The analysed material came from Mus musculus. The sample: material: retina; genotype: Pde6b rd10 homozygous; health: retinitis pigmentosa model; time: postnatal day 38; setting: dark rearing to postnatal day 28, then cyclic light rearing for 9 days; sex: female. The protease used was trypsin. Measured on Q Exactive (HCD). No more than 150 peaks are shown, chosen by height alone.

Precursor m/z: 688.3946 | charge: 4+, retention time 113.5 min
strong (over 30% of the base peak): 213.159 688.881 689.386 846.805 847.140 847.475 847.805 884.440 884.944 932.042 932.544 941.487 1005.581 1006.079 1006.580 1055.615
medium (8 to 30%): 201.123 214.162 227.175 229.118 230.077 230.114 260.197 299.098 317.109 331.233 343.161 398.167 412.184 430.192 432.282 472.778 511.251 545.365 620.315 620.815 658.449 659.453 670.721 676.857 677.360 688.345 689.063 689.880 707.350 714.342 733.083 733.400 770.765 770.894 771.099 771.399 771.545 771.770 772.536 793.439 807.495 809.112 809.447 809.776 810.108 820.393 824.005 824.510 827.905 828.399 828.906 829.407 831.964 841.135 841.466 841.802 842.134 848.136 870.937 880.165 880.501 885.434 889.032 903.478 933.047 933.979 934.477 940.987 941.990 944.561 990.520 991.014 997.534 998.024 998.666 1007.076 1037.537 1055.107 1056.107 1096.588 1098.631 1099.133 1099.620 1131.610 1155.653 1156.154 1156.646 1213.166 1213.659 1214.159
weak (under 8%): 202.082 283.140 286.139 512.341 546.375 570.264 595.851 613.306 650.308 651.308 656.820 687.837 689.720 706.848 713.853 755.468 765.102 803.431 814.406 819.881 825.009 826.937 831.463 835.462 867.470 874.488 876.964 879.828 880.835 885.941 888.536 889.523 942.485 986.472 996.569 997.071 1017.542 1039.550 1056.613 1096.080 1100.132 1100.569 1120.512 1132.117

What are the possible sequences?
IVLDNSVFSEHRNLQNLLILTAIK [0.99]

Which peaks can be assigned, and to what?
260.197 → y2+
331.233 → y3+
432.282 → y4+
545.365 → y5+
658.449 → y6+
771.545 → y7+
998.666 → y9+
755.468 → y13++
824.005 → y14++
888.536 → y15++
932.042 → y16++
1005.581 → y17++
670.721 → y17+++
1055.107 → y18++
1098.631 → y19++
1155.653 → y20++
770.765 → y20+++
1213.166 → y21++
809.112 → y21+++
846.805 → y22+++
879.828 → y23+++
213.159 → b2+
876.964 → b15++
933.979 → b16++
990.520 → b17++
996.569 → y17-H2O++
201.123 → internal LD-CO
202.082 → internal NS
227.175 → internal LL
229.118 → internal LD
230.077 → internal DN
299.098 → internal DNS-H2O
317.109 → internal DNS
343.161 → internal LDN
430.192 → internal LDNS
214.162 → b2+ M+1
659.453 → y6+ M+1
771.099 → y20+++ M+1
809.447 → y21+++ M+1
809.776 → y21+++ M+2
810.108 → y21+++ M+3
824.510 → y14++ M+1
825.009 → y14++ M+2
847.140 → y22+++ M+1
847.475 → y22+++ M+2
847.805 → y22+++ M+3
880.165 → y23+++ M+1
880.501 → y23+++ M+2
880.835 → y23+++ M+3
889.032 → y15++ M+1
932.544 → y16++ M+1
933.047 → y16++ M+2
934.477 → b16++ M+1
991.014 → b17++ M+1
997.071 → y17-H2O++ M+1
1006.079 → y17++ M+1
1006.580 → y17++ M+2
1007.076 → y17++ M+3
1055.615 → y18++ M+1
1099.133 → y19++ M+1
1156.154 → y20++ M+1
1156.646 → y20++ M+2
1213.659 → y21++ M+1
1214.159 → y21++ M+2
Probably mixed in: ADVFHAYLSLLK [z=2] - b3+ 286.139, b5+ 570.264, y7+ 807.495, y8+ 944.561